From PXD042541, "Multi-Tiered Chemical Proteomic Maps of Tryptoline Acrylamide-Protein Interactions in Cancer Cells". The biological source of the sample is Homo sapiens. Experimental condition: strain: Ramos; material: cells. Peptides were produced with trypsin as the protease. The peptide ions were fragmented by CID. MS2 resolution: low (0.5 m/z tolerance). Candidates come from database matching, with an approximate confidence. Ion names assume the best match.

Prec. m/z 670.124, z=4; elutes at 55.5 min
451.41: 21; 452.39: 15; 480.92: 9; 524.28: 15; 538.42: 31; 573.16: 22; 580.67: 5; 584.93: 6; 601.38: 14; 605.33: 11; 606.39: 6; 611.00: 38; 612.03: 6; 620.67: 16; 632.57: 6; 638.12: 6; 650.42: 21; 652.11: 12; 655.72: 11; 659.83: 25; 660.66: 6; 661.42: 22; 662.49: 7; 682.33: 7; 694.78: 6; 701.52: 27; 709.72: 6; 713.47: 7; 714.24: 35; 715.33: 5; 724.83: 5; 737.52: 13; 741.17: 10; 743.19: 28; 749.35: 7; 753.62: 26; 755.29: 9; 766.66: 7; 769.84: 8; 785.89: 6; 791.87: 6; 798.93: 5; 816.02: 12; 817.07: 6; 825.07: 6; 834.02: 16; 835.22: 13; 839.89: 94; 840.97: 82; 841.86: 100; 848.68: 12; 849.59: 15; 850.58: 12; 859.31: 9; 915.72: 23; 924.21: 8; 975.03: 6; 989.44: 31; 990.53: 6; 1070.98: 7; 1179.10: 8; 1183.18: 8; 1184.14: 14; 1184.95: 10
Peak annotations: {"y1": 451.41, "b8(3+)": 524.28, "y2": 538.42, "b9(3+)": 573.16, "b10(3+)": 611.00, "y3": 701.52, "b12(3+)": 714.24, "y13(3+)": 753.62, "y9(2+)": 755.29, "y4": 848.68, "b9(2+)": 859.31, "b10(2+)": 915.72, "b11(2+)": 989.44}
Plausible peptides:
#1 (+304.21)-DK(+304.21)ETSRDEFIFYSK(+304.21) (prob. 0.95)
Modified residues: a TMTpro tag on the N-terminus, a TMTpro tag on K2 and a TMTpro tag on K14; Chemical formula: C103[13C]21H192N22[15N]6O36; Calculated mass: 2676.4581 Da; Share of listed intensity explained: 28%; Backbone bonds with an ion: 8 of 13; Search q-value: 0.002; From protein: Uridine-cytidine kinase-like 1 (UCKL1, Q9NWZ5); Residues: 342-355; Taxon: Homo sapiens; Neutral mass: 2676.467 Da